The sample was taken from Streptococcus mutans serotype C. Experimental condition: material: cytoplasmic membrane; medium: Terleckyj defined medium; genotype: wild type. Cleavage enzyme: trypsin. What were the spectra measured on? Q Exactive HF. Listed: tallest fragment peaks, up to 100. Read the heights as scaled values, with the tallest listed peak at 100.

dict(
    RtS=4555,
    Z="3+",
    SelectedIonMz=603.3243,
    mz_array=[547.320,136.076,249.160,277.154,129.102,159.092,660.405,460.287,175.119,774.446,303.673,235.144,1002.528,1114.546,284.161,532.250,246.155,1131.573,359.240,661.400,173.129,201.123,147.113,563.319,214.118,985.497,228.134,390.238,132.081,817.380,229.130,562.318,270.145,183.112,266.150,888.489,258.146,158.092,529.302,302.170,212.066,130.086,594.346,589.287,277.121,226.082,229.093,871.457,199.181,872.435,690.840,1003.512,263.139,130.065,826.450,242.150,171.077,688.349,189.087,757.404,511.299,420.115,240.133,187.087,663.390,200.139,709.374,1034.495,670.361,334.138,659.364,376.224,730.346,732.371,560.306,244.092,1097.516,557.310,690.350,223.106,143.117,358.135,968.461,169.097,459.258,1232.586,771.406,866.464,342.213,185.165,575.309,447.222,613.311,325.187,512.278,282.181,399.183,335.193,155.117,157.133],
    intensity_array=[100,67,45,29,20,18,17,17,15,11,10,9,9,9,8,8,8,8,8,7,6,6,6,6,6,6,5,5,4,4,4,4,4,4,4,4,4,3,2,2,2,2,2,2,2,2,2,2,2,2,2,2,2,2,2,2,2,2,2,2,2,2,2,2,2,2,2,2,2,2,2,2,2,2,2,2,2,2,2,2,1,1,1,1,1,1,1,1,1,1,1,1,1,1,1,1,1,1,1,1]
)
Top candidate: YLLSTVENNNISTIAR
Probability correct: 99%
Molecular formula: C78H130N22O27 | Calculated monoisotopic mass: 1806.9476 Da | Precursor error: +1.9 ppm | Share of listed intensity explained: 68% | From protein: DNA polymerase I (polA, A0AAX1K1A8) | Organism: Streptococcus mutans | Measured neutral mass: 1806.951 Da
Explained peaks:
Y immonium 136.076
y1-NH3 158.092
int ST-H2O 171.077
int LS-CO 173.129
y1 175.119
int LS-H2O 183.112
int ST 189.087
int NI-CO 200.139
int LS 201.123
int EN-H2O 226.082
int NI 228.134
int NN 229.093
y2-NH3 229.130
int EN 244.092
y2 246.155
a2 249.160
b2 277.154
int LST-H2O 284.161
int LST 302.170
y3-NH3 342.213
int ENN 358.135
y3 359.240
b3 390.238
b4-H2O 459.258
y4 460.287
y5 547.320
b5-H2O 560.306
y6 660.405
y14-H2O^2 757.404
y7 774.446
y8-NH3 871.457
y8 888.489
y9-NH3 985.497
y9 1002.528
y10-NH3 1114.546
y10 1131.573